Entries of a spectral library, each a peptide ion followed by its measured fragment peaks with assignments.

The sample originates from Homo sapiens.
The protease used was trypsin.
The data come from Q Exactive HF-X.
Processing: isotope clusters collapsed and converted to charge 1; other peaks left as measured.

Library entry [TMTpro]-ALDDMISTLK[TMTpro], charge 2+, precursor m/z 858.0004
110.072	5	?
120.081	5	?
173.150	5	?
175.119	3	?
179.170	4	?
230.170	39	?
232.177	7	?
233.180	16	?
248.194	3	?
290.180	4	?
300.450	3	?
304.231	3	?
305.214	28	tag ion
323.225	5	?
344.145	5	internal-LDD
348.256	16	a1
362.102	3	internal-DDM
376.251	53	b1
388.288	8	?
390.303	4	?
418.299	10	?
450.317	3	?
451.320	74	y1
461.341	5	a2
475.186	4	internal-LDDM
489.336	20	b2
564.405	28	y2
565.368	7	?
591.346	4	?
604.363	42	b3
665.453	26	y3
666.412	4	?
719.390	100	b4
752.484	55	y4
779.495	4	?
822.437	6	a5
850.431	70	b5
865.568	17	y5
935.520	13	a6
937.513	6	?
963.514	49	b6
965.558	3	?
996.609	22	y6
1032.534	13	b7-H2O
1050.543	20	b7
1089.559	3	?
1107.568	5	?
1111.634	14	y7
1115.574	7	?
1133.584	25	b8-H2O
1151.593	12	b8
1226.662	7	y8
1246.668	12	b9-H2O
1264.675	9	b9
1339.744	8	y9
1410.786	7	?
1482.820	3	?
1485.825	6	?
1536.838	5	?
1540.851	11	?
1552.863	5	?
1553.856	63	?
1558.869	56	?
1714.993	77	prec
Confidence: 0.99

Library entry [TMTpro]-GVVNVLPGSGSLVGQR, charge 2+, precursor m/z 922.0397
110.072	11	?
112.087	2	immonium R-NH3
120.081	3	?
138.055	12	?
158.093	3	y1-NH3
168.066	2	?
175.119	18	y1
230.171	10	?
232.177	3	?
233.180	5	?
274.092	2	?
300.449	3	?
305.214	11	tag ion
323.225	11	?
343.172	2	y3-NH3
360.200	4	y3
362.236	20	b1
368.157	2	?
388.289	3	?
404.283	2	?
418.299	2	?
433.311	12	a2
451.321	12	?
459.268	3	y4
461.306	27	b2
481.241	4	?
499.251	3	internal-PGSGSL
532.380	4	a3
560.374	17	b3
570.325	3	?
598.320	6	?
674.418	33	b4
716.406	3	y7
745.439	2	?
745.490	9	a5
773.486	34	b5
858.576	3	a6
861.461	2	?
886.571	25	b6
897.479	4	?
913.534	2	prec-NH3++
940.485	6	y10-NH3
941.490	8	?
957.513	26	y10
958.515	39	?
1048.606	2	?
1053.577	5	y11-NH3
1070.597	25	y11
1170.671	11	?
1266.684	5	y13-NH3
1283.709	25	y13
1383.780	21	?
1482.849	4	?
1538.870	5	?
1610.898	5	?
1614.910	4	?
1664.915	12	?
1668.927	8	?
1671.937	3	?
1682.942	88	?
1687.956	100	?
1715.951	4	?
1827.048	5	?
1844.078	60	?
Confidence: 0.99

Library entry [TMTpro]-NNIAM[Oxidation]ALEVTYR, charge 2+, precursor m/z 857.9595
110.072	7	?
136.076	6	immonium Y
158.093	3	y1-NH3
175.119	23	y1
230.170	13	?
232.177	3	?
233.180	5	?
237.123	4	?
300.445	4	?
305.214	12	tag ion
321.156	5	y2-NH3
323.225	8	?
338.183	5	y2
359.215	5	?
388.288	3	?
391.263	3	a1
392.247	2	?
404.283	4	?
418.298	4	?
419.258	8	b1
422.204	5	y3-NH3
432.732	6	?
436.253	3	?
439.231	3	y3
451.321	15	?
468.249	2	?
505.306	5	a2
533.302	13	b2
538.299	15	y4
618.391	14	a3
646.386	10	b3
717.423	10	b4
780.426	5	y6
790.441	3	?
800.461	4	b5-CH4SO
840.463	3	?
849.445	5	prec-NH3++
851.463	11	y7
864.459	3	b5
871.497	6	b6-CH4SO
906.468	4	?
934.499	10	y8-CH4SO
977.508	3	?
984.580	3	b7-CH4SO
1005.537	17	y9-CH4SO
1113.623	5	b8-CH4SO
1118.622	6	y10-CH4SO
1232.664	8	y11-CH4SO
1346.703	5	?
1419.740	3	?
1421.753	6	?
1446.752	3	?
1472.754	11	?
1477.766	16	?
1489.778	77	?
1494.794	100	?
1521.788	7	?
1553.769	8	?
1557.783	3	?
1558.784	7	?
1580.837	7	?
1633.889	9	?
1650.915	77	?
1699.894	4	?
Confidence: 0.99

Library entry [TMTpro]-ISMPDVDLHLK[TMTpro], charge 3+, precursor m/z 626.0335
110.072	100	immonium H
120.081	3	?
157.097	6	?
166.061	6	?
175.119	3	?
178.134	3	?
185.092	6	internal-PD-CO
195.113	4	?
213.087	18	internal-PD
223.155	16	internal-LH-CO
230.171	9	?
232.177	2	?
233.180	4	?
234.124	5	?
251.150	26	internal-LH
282.145	3	?
284.160	2	?
303.178	8	?
305.214	13	tag ion
312.156	5	internal-PDV
323.225	10	?
326.171	3	?
364.235	3	internal-LHL
366.177	4	internal-DLH
388.288	3	?
390.304	9	a1
407.777	4	y4++
408.282	4	y4++ M+1
418.299	29	b1
423.224	3	?
427.183	24	internal-PDVD
451.321	64	y1
487.321	5	b2-H2O
505.331	28	b2
532.301	5	?
546.344	3	?
564.405	67	y2
608.377	10	a3
618.361	12	b3-H2O
636.372	48	b3
677.326	4	internal-PDVDLH
701.464	50	y3
790.410	2	?
814.549	6	y4
848.452	32	b5
929.576	4	y5
947.521	4	b6
1028.643	4	y6
1059.587	4	?
1062.547	48	b7
1147.635	3	a8
1172.670	5	?
1175.630	19	b8
1240.725	10	y8
1272.668	4	?
1287.699	3	?
1312.689	3	b9
1458.795	3	y10
1497.835	16	?
1594.887	8	?
1681.919	2	?
1717.953	2	?
1720.968	3	?
1876.080	2	prec
Confidence: 0.99

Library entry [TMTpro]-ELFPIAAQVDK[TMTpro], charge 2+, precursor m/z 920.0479
110.072	5	?
120.081	4	immonium F
175.119	7	?
183.150	8	internal-PI-CO
211.144	6	internal-PI
230.171	24	?
232.177	6	?
233.180	8	?
271.140	4	internal-AAQ
282.182	10	internal-PIA
305.214	26	tag ion
323.225	4	?
348.257	20	?
353.219	7	internal-PIAA
374.236	4	?
376.252	4	?
388.289	11	?
406.263	14	a1
434.258	84	b1
451.321	61	y1
456.209	7	?
473.305	14	?
481.277	8	internal-PIAAQ
519.347	16	a2
547.342	81	b2
566.348	27	y2
580.346	7	internal-PIAAQV
633.354	6	?
638.316	8	?
665.416	20	y3
666.416	39	a3
676.401	3	b3-H2O
694.411	100	b3
695.373	7	?
732.422	9	?
776.450	6	y4-NH3
791.464	11	b4
793.476	18	y4
809.430	3	?
864.512	24	y5
876.552	9	a5
904.548	24	b5
935.550	26	y6
975.586	21	b6
985.551	5	?
988.559	5	?
990.567	6	?
1046.624	17	b7
1106.564	10	?
1145.687	52	y8
1174.682	10	b8
1273.747	6	b9
1292.756	12	y9
1334.696	4	?
1388.778	8	b10
1405.836	6	y10
1677.824	8	?
1677.953	11	?
1679.981	6	?
1681.993	4	?
1682.849	14	?
1682.971	12	?
1838.977	14	?
1839.095	21	prec
Confidence: 0.99

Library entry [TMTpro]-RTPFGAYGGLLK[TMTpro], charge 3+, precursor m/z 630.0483
110.072	10	?
120.081	6	immonium F
136.076	29	immonium Y
147.113	7	?
155.081	21	?
199.181	30	?
222.157	6	?
227.175	34	?
230.170	16	?
233.180	8	?
278.113	6	internal-YGG
284.124	49	?
290.181	16	?
305.214	14	tag ion
323.225	9	?
369.213	11	?
388.289	7	?
397.208	20	?
451.320	96	y1
459.784	7	?
461.316	6	b1
522.358	65	?
545.338	15	b2-NH3
564.405	36	y2
635.442	31	?
734.509	8	y4
778.490	9	?
791.532	18	y5
821.507	9	?
822.509	17	?
846.481	19	b5-NH3
855.991	9	?
866.005	18	?
906.549	23	a6
917.516	14	b6-NH3
918.565	9	?
919.562	44	?
934.543	17	b6
954.597	6	y6
1069.611	25	a7
1097.611	8	b7
1154.628	16	b8
1183.655	13	a9
1194.623	7	b9-NH3
1211.650	65	b9
1296.740	52	a10
1324.735	43	b10
1409.823	27	y11-H2O
1437.817	21	b11
1454.834	10	?
1494.817	11	?
1548.833	14	?
1555.850	6	?
1559.865	8	?
1565.857	19	?
1567.857	56	?
1573.877	24	?
1577.890	35	?
1583.922	13	?
1593.852	6	?
1596.856	8	?
1726.993	100	?
1732.007	63	?
1888.130	62	prec
Confidence: 0.99